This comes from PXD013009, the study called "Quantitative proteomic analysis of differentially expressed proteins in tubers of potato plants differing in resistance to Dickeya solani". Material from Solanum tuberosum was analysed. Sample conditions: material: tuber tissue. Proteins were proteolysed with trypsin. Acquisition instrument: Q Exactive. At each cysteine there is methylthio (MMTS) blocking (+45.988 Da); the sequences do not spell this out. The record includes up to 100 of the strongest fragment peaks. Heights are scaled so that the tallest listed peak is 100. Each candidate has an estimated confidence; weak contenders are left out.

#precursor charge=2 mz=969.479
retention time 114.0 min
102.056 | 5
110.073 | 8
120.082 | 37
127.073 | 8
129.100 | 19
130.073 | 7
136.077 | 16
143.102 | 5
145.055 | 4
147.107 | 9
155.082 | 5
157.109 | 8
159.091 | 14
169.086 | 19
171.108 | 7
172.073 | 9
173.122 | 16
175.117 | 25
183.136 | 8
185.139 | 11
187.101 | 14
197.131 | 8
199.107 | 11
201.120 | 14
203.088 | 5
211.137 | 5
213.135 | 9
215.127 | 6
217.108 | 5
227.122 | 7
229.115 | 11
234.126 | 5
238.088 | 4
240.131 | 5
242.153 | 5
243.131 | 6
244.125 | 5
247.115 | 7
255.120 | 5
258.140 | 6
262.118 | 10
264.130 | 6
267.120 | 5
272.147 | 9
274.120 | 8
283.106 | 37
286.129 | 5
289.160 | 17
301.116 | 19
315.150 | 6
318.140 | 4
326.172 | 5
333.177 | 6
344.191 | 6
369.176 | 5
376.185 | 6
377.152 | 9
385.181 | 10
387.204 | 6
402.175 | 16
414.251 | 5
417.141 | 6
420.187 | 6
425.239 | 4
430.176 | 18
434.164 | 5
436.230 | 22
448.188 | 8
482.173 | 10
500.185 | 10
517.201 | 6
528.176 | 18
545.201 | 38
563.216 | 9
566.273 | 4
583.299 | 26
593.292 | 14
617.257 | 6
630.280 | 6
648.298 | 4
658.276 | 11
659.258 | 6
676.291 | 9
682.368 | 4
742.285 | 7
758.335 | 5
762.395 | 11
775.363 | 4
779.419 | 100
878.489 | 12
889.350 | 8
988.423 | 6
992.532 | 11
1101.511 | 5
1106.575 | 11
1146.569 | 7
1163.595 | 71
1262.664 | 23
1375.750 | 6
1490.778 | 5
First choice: EGNFDLVGNNVPVFFNR
Probability: 99%
Chemical formula: C88H128N24O26
Theoretical neutral mass: 1936.9432 Da
Matched intensity: 54%
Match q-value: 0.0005
Order not fixed by the main ion series: E1-N3
Peak identities:
  102.056 a1
  120.082 imm(F)
  157.109 y1-18
  172.073 internal GN
  175.117 y1
  234.126 internal NF-28
  262.118 internal NF
  283.106 b3-18
  289.160 y2
  301.116 b3
  376.185 internal FDL
  385.181 internal VGNN
  420.187 a4
  430.176 b4-18
  434.164 internal GNFD
  436.230 y3
  448.188 b4
  545.201 b5-18
  563.216 b5
  566.273 y4-17
  583.299 y4
  648.298 a6
  676.291 b6
  682.368 y5
  758.335 b7-17
  762.395 y6-17
  775.363 b7
  779.419 y6
  878.489 y7
  992.532 y8
  1106.575 y9
  1146.569 y10-17
  1163.595 y10
  1262.664 y11
  1375.750 y12
  1490.778 y13